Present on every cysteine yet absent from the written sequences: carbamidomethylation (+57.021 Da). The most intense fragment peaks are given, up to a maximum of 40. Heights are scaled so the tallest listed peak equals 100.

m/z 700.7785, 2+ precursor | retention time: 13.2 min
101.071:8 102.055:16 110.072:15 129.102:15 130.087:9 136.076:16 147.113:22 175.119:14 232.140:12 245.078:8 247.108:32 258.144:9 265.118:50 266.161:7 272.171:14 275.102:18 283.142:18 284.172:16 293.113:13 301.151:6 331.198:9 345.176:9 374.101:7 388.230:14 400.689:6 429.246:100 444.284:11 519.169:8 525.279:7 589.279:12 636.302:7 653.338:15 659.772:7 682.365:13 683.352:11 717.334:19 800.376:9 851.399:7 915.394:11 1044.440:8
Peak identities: 102.055 is a1, 110.072 is imm(H), 129.102 is y1-H2O, 130.087 is y1-NH3, 136.076 is imm(Y), 147.113 is y1, 265.118 is a2, 266.161 is y2-H2O, 275.102 is b2-H2O, 284.172 is y2, 293.113 is b2, 519.169 is b4-H2O, 525.279 is y5-CH4SO, 589.279 is y5, 653.338 is y7-CH4SO, 717.334 is y7, 800.376 is y8-CH4SO, 915.394 is y9-CH4SO, 1044.440 is y10-CH4SO
Sequence: EYEDM(ox)GASAM(ox)HK
Conf.: 90%
Calculated mass: 1399.5384 Da; Precursor error: +2.9 ppm; Protein match: Actin (arp-1, Q9NA98); Protein positions: 360-371; Organism: Caenorhabditis elegans; Precursor neutral mass: 1399.542 Da; Order taken from the database: E1-Y2, E3-M5, G6-A7, S8-M10

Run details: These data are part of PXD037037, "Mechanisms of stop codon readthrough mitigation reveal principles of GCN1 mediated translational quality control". Species listed for the study: Caenorhabditis elegans and Homo sapiens. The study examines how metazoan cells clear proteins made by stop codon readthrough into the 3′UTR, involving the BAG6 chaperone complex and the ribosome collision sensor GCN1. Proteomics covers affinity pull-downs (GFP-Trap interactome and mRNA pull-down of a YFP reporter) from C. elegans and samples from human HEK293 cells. The proteins underwent trypsin digestion. The mass spectrometer used was Q Exactive HF, with HCD as the fragmentation method.